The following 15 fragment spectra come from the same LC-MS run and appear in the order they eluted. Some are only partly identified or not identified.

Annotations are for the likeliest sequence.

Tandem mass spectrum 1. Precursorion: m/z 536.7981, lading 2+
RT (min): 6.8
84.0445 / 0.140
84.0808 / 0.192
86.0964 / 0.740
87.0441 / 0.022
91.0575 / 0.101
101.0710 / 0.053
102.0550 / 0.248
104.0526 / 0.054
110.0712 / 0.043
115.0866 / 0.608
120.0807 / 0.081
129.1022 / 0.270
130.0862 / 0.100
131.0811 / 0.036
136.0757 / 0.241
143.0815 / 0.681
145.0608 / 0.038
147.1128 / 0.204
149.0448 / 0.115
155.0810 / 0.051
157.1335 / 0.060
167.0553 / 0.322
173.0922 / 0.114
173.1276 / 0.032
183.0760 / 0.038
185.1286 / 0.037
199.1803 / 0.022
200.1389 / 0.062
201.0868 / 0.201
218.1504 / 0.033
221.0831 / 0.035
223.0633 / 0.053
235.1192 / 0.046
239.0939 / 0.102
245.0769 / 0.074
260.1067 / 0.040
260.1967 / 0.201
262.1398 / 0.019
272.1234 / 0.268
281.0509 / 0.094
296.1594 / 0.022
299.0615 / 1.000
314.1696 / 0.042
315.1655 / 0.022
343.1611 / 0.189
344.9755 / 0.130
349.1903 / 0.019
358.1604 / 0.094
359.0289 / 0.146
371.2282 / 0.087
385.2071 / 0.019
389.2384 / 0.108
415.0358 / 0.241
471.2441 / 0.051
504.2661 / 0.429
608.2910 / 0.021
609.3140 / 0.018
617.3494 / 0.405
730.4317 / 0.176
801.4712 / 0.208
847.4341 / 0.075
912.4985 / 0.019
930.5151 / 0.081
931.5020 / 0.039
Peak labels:
y1: 147.1128
y2: 260.1967
y3: 389.2384
y4: 504.2661
y5: 617.3494
y6: 730.4317
y7: 801.4712
y8: 930.5151
b2: 143.0815
b3: 272.1234
b4: 343.1611
y1-H2O: 129.1022
y1-NH3: 130.0862
y3-H2O: 371.2282
y8-H2O: 912.4985
a2: 115.0866
a4: 315.1655
int AI-CO: 157.1335
int AE-CO: 173.0922
int AE-H2O: 183.0760
int AI: 185.1286
int AE: 201.0868
int N[+0.9840]E: 245.0769
int EAI-H2O: 296.1594
int EAI: 314.1696
int IN[+0.9840]E: 358.1604
int AEAI: 385.2071
int IIN[+0.9840]E: 471.2441
imm(E-H2O): 84.0445
imm(K-NH3): 84.0808
imm(L/I): 86.0964
imm(E): 102.0550
Putative IDs: {"AAEAIIN[+0.9840]ELK": "very strong"}
Modified residues: deamidation on N7
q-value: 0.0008
Order taken from the database: none

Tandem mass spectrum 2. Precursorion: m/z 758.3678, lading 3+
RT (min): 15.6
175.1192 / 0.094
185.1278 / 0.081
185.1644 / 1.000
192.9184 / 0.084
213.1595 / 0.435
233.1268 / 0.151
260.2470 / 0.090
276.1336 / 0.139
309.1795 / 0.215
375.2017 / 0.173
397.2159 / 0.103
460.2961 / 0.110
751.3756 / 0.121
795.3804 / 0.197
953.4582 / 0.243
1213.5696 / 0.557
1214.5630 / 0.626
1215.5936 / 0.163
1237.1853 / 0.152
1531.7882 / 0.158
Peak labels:
y1: 175.1192
y8: 795.3804
y10: 953.4582
y12: 1213.5696
b2: 213.1595
a2: 185.1644
int IA: 185.1278
int AGF: 276.1336
int AGFV: 375.2017
y12 iso1: 1214.5630
Putative IDs: {"VIAGFVAQGGC[+57.0215]PYGTGTGGPGH[+57.0215]R": "very weak"}

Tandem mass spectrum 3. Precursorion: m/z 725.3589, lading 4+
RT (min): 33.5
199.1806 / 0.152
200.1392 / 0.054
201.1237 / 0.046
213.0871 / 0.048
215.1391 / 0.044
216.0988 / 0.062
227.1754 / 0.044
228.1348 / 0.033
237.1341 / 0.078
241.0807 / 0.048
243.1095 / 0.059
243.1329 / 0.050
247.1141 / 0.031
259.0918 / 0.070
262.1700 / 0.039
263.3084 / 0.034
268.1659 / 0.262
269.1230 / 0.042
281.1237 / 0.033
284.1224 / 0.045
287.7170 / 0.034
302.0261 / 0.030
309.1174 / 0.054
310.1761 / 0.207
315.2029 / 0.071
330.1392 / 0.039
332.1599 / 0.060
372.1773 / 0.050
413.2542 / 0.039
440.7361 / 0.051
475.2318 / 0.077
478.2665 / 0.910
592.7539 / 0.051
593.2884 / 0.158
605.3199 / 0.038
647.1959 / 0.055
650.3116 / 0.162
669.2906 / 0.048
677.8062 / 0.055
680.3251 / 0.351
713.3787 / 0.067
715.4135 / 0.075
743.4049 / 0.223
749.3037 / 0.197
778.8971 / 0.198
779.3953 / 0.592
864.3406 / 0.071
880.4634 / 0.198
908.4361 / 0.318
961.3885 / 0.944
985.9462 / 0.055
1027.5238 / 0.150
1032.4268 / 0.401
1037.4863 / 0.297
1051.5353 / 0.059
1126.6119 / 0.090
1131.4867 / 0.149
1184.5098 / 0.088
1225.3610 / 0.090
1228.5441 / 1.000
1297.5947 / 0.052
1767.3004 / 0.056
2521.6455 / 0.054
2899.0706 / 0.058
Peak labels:
y3: 315.2029
y4: 475.2318
y6: 749.3037
y7: 864.3406
y8: 961.3885
y9: 1032.4268
y10: 1131.4867
y11: 1228.5441
b7: 743.4049
b8: 880.4634
b8++: 440.7361
b9: 1027.5238
b10: 1126.6119
b14++: 778.8971
y2-H2O: 200.1392
y2-NH3: 201.1237
b11-H2O++: 605.3199
a7: 715.4135
int PD: 213.0871
int SQ: 216.0988
int NI: 228.1348
int QN: 243.1095
int PVA: 268.1659
int APD: 284.1224
int SQN: 330.1392
int PDC[+57.0215]NC[+57.0215]: 647.1959
b14++ iso1: 779.3953
Putative IDs: {"VREASSIHFVTSQNIPVAPDC[+57.0215]NC[+57.0215]PAK selected as M+1": "very strong"}
Modified residues: carbamidomethylation on C21 and carbamidomethylation on C23
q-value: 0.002
Order taken from the database: V1-I7, T11-N14, C21-N22, P24-K26

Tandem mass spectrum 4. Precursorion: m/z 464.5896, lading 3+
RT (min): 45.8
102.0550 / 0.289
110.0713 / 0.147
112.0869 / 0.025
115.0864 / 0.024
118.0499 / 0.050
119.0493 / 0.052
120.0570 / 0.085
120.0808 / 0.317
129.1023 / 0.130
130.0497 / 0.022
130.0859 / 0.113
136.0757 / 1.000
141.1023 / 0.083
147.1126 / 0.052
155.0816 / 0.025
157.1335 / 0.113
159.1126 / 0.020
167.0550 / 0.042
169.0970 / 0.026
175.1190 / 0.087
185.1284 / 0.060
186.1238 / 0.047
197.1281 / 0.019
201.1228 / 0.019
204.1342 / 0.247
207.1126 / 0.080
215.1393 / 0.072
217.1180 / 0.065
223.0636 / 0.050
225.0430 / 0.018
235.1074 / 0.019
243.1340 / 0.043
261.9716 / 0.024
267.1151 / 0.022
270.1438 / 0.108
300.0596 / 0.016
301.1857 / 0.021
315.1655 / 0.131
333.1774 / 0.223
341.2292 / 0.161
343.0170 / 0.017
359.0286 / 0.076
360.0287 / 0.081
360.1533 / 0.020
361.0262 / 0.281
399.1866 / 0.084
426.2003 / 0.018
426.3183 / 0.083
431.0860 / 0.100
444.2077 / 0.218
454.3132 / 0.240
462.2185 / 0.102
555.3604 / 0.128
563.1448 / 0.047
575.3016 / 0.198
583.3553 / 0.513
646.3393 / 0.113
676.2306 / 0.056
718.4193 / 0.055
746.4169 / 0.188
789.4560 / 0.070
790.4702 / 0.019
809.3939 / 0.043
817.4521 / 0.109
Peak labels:
y1: 147.1126
y2: 333.1774
y3: 462.2185
y4: 575.3016
y5: 646.3393
b3: 341.2292
b4: 454.3132
b5: 583.3553
b6: 746.4169
b7: 817.4521
y1-H2O: 129.1023
y1-NH3: 130.0859
y2-H2O: 315.1655
y3-H2O: 444.2077
a4: 426.3183
a5: 555.3604
a6: 718.4193
a7: 789.4560
int LA-CO: 157.1335
int LA: 185.1284
int YA-CO: 207.1126
int LE-CO: 215.1393
int YA: 235.1074
int LE: 243.1340
imm(E): 102.0550
imm(R-NH3): 112.0869
imm(Y): 136.0757
Putative IDs: {"RLALEYALEE[+57.0215]K": "moderate"}

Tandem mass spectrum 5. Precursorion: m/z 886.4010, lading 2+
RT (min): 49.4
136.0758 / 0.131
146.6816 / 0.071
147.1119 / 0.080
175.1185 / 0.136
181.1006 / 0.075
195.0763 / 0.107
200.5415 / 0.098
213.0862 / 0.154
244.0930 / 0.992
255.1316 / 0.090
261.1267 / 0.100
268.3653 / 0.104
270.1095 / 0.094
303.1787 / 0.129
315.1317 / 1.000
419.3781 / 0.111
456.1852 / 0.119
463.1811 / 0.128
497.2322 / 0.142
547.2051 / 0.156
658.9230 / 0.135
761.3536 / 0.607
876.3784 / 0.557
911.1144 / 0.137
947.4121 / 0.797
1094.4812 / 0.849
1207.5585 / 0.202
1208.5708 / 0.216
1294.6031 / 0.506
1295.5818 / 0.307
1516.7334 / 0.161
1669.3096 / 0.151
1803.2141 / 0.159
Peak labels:
y1: 175.1185
y2: 303.1787
y6: 761.3536
y7: 876.3784
y8: 947.4121
y9: 1094.4812
y10: 1207.5585
y11: 1294.6031
b2: 244.0930
b3: 315.1317
b5-H2O: 547.2051
imm(Y): 136.0758
y10 iso1: 1208.5708
Putative IDs: {"DQAYSLFAN[+0.9840]NNTEQR": "strong"}
Modified residues: deamidation on N9
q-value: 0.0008
Order taken from the database: D1-Q2, N10-E13

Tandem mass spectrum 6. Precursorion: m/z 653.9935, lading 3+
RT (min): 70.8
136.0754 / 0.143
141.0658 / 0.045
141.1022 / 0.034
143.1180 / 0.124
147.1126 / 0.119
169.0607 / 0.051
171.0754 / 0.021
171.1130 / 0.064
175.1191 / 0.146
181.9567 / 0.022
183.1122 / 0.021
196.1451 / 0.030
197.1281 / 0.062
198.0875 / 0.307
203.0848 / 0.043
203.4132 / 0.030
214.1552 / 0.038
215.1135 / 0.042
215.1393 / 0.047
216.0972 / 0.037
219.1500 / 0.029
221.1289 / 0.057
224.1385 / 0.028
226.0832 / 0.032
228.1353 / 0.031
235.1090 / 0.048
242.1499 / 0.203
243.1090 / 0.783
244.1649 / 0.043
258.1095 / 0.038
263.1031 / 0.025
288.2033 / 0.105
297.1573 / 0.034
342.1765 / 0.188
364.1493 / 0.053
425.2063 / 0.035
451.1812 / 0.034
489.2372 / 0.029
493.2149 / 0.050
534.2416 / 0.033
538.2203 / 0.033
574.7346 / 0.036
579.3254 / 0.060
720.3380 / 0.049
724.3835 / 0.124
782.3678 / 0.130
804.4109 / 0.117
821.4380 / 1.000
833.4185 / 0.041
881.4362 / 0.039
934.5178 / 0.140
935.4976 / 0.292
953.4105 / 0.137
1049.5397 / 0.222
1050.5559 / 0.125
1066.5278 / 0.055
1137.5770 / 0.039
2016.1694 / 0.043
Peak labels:
y1: 175.1191
y2: 288.2033
y6: 724.3835
y7: 821.4380
y8: 934.5178
y9: 1049.5397
b2: 243.1090
b3: 342.1765
b4: 489.2372
y7-NH3: 804.4109
b2-NH3: 226.0832
a2: 215.1135
int QV: 228.1353
int FS: 235.1090
int FD: 263.1031
int TFD: 364.1493
int STFD: 451.1812
int PANNH: 534.2416
Putative IDs: {"[+57.0215]-GQVFSSTFDLPANNHIR": "moderate"}

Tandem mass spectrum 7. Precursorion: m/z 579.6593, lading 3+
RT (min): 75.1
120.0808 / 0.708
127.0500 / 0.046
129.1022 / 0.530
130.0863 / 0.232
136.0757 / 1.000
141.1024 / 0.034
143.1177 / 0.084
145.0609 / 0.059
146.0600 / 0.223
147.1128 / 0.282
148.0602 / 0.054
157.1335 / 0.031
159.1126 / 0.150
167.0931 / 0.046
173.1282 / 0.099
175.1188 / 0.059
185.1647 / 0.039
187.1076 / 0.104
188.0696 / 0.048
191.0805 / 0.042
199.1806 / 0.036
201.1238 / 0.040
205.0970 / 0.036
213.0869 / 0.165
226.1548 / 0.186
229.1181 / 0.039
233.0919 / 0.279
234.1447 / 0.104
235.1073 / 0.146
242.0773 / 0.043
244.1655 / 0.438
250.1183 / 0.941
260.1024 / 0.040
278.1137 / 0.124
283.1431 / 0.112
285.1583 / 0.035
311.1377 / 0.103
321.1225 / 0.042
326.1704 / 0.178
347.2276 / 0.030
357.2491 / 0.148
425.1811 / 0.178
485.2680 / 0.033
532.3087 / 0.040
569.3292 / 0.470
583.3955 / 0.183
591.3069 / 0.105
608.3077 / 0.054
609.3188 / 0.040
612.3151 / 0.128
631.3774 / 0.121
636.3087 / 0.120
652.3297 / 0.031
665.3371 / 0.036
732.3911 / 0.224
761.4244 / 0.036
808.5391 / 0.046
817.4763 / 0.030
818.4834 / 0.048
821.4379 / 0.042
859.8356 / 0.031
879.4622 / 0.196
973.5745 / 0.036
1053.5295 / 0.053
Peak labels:
y1: 147.1128
y2: 234.1447
y3: 347.2276
y5: 532.3087
y6: 631.3774
y8: 817.4763
y10: 973.5745
b7: 665.3371
y1-NH3: 130.0863
y4-NH3++: 201.1238
b3-H2O: 283.1431
a1: 129.1022
Putative IDs: {"[+57.0215]-VSGGLHGVGVSVVNALSK": "moderate", "VSGGLH[+57.0215]GVGVSVVNALSK": "very weak"}
The site of the modification is ambiguous.

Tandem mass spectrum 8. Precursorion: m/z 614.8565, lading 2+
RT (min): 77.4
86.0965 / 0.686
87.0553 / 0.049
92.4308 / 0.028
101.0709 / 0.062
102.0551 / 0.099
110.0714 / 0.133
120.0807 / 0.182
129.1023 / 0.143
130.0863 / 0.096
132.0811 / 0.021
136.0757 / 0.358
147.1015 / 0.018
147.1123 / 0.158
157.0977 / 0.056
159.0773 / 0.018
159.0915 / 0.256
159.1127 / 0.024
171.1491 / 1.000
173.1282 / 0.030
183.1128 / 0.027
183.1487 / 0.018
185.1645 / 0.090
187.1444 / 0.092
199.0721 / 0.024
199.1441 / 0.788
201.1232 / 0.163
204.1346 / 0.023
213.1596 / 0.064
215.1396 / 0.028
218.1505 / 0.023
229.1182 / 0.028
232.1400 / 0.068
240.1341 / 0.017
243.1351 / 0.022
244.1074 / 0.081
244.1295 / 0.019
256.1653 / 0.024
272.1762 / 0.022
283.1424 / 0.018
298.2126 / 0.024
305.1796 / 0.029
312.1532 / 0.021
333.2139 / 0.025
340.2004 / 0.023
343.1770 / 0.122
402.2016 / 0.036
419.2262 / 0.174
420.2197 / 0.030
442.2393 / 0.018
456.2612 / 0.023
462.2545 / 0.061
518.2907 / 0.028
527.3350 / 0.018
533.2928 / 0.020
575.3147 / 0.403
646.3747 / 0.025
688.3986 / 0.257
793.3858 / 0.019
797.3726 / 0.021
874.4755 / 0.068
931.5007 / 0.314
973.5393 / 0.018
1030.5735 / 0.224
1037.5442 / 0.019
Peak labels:
y1: 147.1123
y2: 218.1505
y3: 305.1796
y4: 419.2262
y5: 518.2907
y6: 575.3147
y7: 688.3986
y8: 874.4755
y9: 931.5007
y10: 1030.5735
b2: 199.1441
b3: 298.2126
y1-H2O: 129.1023
y1-NH3: 130.0863
y2-NH3: 201.1232
y4-NH3: 402.2016
a2: 171.1491
int VG: 157.0977
int SA: 159.0773
int GW: 244.1074
int VVG: 256.1653
int VGW: 343.1770
int VGWL: 456.2612
imm(L/I): 86.0965
imm(N): 87.0553
imm(W): 159.0915
Putative IDs: {"VVVGWLGVNSAK": "very strong"}
Modified residues: none
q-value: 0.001
Order taken from the database: none

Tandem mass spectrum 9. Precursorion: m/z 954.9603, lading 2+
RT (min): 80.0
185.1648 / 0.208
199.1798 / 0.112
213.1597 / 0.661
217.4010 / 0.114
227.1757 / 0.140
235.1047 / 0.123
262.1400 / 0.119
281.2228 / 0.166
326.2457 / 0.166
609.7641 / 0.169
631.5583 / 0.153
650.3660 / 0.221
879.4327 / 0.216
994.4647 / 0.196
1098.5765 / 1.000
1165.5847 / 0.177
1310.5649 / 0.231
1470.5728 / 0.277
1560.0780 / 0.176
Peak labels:
y6: 650.3660
y9: 879.4327
y10: 994.4647
y14: 1310.5649
y15: 1470.5728
b2: 213.1597
b3: 326.2457
a2: 185.1648
int II-CO: 199.1798
int II: 227.1757
Putative IDs: {"VIILC[+57.0215]GSGDN[+0.9840]GGDGYALAR": "strong"}
Modified residues: carbamidomethylation on C5 and deamidation on N10
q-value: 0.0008
Order taken from the database: V1-I2, G6-D9, G11-D13, G14-R19

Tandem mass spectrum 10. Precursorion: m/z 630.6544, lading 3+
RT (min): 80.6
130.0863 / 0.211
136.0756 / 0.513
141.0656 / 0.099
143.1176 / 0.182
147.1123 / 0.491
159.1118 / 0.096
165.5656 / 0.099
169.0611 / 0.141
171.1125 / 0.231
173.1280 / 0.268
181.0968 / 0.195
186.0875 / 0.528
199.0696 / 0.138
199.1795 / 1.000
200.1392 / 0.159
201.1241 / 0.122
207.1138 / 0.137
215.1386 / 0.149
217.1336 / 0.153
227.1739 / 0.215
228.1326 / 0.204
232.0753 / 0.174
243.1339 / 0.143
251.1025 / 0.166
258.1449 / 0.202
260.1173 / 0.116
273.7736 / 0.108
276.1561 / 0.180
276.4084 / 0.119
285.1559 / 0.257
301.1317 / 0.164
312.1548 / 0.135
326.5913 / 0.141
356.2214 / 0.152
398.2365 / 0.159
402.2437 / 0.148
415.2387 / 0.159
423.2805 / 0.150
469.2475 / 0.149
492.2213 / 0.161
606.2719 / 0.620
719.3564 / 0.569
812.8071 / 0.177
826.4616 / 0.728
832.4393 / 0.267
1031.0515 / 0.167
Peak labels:
y1: 147.1123
y2: 276.1561
y4: 492.2213
y5: 606.2719
y6: 719.3564
y7: 832.4393
b2: 227.1739
b3: 356.2214
y1-NH3: 130.0863
y2-H2O: 258.1449
a2: 199.1795
Putative IDs: {"LIESLQEN[+0.9840]ELLNTDEK selected as M+1": "weak", "LIESLQ[+0.9840]ENELLNTDEK selected as M+1": "very weak", "LIESLQENELLNTDEK selected as M+2": "very weak"}
Deamidation and a 13C precursor both add about 1 Da.

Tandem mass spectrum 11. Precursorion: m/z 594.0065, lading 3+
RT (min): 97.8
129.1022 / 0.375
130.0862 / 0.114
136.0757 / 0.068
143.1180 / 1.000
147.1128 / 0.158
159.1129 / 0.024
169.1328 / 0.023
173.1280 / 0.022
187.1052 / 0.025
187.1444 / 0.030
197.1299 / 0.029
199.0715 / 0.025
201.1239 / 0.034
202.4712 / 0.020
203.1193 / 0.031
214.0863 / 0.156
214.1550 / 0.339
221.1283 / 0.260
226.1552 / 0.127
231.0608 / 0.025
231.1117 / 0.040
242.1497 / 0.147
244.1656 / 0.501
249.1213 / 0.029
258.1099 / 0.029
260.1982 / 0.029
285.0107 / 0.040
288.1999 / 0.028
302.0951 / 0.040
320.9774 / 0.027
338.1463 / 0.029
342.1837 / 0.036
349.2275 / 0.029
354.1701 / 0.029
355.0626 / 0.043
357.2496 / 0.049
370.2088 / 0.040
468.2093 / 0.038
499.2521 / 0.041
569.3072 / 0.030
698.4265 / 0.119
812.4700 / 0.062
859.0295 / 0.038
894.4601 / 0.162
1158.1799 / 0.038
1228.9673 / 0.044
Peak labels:
y1: 147.1128
y2: 244.1656
y3: 357.2496
y6: 698.4265
y7: 812.4700
b2: 242.1497
b3: 370.2088
b4: 499.2521
y1-H2O: 129.1022
y1-NH3: 130.0862
y2-H2O: 226.1552
a1: 143.1180
a2: 214.1550
int QE: 258.1099
int PML: 342.1837
Putative IDs: {"[+57.0215]-LAQELDIKNPMLLPK": "moderate"}

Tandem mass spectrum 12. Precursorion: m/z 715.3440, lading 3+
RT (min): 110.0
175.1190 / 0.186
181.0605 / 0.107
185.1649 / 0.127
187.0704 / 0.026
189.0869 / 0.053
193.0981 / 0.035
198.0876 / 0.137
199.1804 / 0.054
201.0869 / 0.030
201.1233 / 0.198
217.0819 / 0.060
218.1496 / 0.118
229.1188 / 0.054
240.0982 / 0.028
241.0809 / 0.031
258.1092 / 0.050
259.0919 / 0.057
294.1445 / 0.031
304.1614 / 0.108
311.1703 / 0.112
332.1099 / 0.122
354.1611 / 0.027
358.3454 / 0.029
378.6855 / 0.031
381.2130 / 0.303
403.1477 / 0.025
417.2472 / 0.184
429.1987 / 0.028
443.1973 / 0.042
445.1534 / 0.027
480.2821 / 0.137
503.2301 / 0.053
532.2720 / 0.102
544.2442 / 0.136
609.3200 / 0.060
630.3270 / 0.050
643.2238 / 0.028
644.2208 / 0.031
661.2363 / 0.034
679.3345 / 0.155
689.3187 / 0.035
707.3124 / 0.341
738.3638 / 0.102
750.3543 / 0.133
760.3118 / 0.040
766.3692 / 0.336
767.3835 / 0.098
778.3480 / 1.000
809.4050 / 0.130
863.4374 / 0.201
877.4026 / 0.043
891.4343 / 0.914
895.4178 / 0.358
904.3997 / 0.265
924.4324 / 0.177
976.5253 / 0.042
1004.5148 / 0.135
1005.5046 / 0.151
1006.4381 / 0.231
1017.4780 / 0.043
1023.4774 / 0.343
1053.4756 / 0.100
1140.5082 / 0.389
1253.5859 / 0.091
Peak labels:
y2: 218.1496
y3: 381.2130
y4: 480.2821
y5: 609.3200
y6: 738.3638
y7: 809.4050
y8: 924.4324
y9: 1053.4756
y10: 1140.5082
y11: 1253.5859
b3: 443.1973
b4: 544.2442
b5: 707.3124
b5++: 354.1611
b6: 778.3480
b7: 891.4343
b8: 1004.5148
y2-NH3: 201.1233
a6: 750.3543
a7: 863.4374
a8: 976.5253
int DA: 187.0704
int DT-CO: 189.0869
int AE: 201.0869
int DT: 217.0819
int EV: 229.1188
int EE-H2O: 241.0809
int EE: 259.0919
int SED: 332.1099
int SEDA: 403.1477
int AEEV: 429.1987
int EDAE: 445.1534
Putative IDs: {"[+57.0215]-RNDTYALISEDAEEVYAK": "moderate", "RND[+57.0215]TYALISEDAEEVYAK": "very weak"}
The site of the modification is ambiguous.

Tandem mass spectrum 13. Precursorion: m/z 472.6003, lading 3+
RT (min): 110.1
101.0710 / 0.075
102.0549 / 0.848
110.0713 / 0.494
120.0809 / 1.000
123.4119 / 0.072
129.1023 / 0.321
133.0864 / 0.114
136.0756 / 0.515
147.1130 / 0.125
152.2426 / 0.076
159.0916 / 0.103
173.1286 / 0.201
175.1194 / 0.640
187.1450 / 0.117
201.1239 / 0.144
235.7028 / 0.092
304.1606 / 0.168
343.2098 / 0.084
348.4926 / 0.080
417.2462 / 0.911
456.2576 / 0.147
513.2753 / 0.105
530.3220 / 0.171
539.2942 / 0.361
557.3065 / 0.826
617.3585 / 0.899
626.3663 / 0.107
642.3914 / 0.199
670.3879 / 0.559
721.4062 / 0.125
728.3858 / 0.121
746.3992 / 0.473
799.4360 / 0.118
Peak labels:
y1: 175.1194
y2: 304.1606
y3: 417.2462
y4: 530.3220
y5: 617.3585
y6: 746.3992
b3: 456.2576
b4: 557.3065
b5: 670.3879
b6: 799.4360
y6-H2O: 728.3858
b4-H2O: 539.2942
a5: 642.3914
int SI-CO: 173.1286
int SI: 201.1239
imm(E): 102.0549
Putative IDs: {"[+57.0215]-RLETLESILER": "moderate"}

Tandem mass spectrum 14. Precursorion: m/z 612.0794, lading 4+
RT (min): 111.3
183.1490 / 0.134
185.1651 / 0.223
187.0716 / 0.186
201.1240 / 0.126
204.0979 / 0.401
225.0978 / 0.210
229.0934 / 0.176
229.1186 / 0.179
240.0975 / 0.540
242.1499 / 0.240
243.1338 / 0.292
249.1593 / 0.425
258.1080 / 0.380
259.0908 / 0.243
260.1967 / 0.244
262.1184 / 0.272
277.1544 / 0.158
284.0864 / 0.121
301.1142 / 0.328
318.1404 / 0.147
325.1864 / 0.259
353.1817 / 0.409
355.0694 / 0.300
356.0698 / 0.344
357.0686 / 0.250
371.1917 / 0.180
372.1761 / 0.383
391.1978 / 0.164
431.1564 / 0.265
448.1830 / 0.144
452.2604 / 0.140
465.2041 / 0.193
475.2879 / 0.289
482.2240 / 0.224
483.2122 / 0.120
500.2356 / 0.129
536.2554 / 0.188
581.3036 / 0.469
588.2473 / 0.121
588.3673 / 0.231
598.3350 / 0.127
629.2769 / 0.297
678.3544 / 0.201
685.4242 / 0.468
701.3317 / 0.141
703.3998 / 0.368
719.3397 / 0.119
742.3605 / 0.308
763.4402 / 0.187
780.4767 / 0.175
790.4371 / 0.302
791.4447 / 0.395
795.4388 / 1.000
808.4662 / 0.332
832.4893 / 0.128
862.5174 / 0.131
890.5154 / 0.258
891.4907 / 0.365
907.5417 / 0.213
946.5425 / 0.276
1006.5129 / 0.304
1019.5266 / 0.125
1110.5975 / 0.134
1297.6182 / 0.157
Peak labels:
y2: 260.1967
y6: 795.4388
y8: 1019.5266
y10: 1297.6182
b5: 598.3350
b7: 808.4662
b8: 907.5417
b4-NH3: 452.2604
b5-NH3: 581.3036
b6-NH3: 678.3544
b7-NH3: 791.4447
b8-NH3: 890.5154
a7: 780.4767
Putative IDs: {"QALREPIVIQYDSHPYFQIK": "strong"}
Modified residues: none
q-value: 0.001
Order taken from the database: Q1-E5, P6-I7, I9-Q10, Y11-D12, S13-H14, P15-Q18, I19-K20

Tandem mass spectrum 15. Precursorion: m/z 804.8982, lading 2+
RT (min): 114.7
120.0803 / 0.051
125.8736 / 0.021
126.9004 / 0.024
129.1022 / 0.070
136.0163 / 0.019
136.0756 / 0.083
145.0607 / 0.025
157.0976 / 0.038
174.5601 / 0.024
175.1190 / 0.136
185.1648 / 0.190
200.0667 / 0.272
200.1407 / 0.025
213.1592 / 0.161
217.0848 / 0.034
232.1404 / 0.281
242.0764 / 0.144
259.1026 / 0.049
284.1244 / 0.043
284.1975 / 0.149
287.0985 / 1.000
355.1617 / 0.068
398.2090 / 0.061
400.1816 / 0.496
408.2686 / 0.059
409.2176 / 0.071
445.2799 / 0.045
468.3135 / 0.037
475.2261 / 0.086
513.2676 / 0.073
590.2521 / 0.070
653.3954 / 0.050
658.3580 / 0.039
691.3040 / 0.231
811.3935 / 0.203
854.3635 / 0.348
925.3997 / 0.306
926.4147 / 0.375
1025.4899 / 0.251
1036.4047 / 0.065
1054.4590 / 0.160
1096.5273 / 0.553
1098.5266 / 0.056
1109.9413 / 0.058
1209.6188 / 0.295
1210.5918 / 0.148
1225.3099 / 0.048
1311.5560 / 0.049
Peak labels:
y1: 175.1190
y3: 409.2176
y7: 811.3935
y8: 926.4147
y9: 1025.4899
y10: 1096.5273
y11: 1209.6188
b2: 287.0985
b3: 400.1816
b4: 513.2676
a1: 145.0607
a2: 259.1026
int IAV: 284.1975
imm(F): 120.0803
Putative IDs: {"[+57.0215]-DNLIAVDSSVESFR": "moderate", "D[+57.0215]NLIAVDSSVESFR": "very weak"}
The site of the modification is ambiguous.

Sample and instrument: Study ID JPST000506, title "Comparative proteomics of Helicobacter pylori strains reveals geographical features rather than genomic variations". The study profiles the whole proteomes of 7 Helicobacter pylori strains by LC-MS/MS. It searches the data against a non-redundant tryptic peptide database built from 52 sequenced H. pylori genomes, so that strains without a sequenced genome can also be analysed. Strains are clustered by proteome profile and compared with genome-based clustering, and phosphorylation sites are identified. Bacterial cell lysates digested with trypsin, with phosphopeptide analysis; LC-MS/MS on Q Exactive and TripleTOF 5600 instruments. Recorded for this sample: organism: Helicobacter pylori. Proteolytic enzyme: trypsin.